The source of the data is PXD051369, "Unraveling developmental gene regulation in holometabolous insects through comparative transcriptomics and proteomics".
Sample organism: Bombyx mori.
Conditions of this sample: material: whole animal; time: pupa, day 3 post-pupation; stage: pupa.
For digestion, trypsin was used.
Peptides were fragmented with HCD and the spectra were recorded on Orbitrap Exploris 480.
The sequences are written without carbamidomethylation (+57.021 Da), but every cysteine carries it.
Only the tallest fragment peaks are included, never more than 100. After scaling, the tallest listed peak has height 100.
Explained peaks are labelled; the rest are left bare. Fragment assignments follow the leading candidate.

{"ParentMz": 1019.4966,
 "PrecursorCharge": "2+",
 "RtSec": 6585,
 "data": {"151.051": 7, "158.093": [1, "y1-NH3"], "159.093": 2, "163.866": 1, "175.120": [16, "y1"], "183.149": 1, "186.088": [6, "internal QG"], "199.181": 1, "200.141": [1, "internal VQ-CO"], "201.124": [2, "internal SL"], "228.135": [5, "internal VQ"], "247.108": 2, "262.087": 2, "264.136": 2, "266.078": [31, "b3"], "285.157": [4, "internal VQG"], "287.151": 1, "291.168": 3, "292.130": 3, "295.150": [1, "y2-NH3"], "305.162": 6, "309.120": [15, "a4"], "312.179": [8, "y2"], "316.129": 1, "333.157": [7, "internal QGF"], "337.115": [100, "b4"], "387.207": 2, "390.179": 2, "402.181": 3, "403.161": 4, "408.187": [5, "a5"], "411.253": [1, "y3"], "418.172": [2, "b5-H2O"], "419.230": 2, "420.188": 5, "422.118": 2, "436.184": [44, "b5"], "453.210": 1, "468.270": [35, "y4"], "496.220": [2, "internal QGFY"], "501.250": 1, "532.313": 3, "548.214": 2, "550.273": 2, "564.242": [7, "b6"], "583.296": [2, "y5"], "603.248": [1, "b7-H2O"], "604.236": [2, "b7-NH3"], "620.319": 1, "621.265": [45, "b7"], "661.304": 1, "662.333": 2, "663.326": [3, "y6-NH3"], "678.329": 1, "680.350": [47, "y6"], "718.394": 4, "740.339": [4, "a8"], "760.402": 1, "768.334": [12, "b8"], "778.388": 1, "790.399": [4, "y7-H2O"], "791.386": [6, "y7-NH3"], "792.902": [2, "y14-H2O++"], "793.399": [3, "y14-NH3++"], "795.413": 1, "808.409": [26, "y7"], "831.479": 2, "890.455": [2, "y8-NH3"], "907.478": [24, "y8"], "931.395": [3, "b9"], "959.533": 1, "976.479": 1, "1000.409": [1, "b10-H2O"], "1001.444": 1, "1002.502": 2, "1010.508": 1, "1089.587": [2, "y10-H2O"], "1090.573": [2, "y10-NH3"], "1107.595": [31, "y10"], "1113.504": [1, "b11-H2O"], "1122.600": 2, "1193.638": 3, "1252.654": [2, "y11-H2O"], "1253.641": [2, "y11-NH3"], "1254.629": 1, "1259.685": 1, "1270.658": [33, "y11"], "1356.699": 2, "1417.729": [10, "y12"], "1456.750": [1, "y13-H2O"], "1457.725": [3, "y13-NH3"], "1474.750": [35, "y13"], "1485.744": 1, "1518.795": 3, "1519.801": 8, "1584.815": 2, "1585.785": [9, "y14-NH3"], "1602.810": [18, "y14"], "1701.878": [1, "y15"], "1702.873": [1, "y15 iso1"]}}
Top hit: AGDAVQGFYSLVQPDGVHR plus a sodium ion in place of a proton (+21.982 Da), site not determined (prob. 0.90)
Measured neutral mass: 2036.979 Da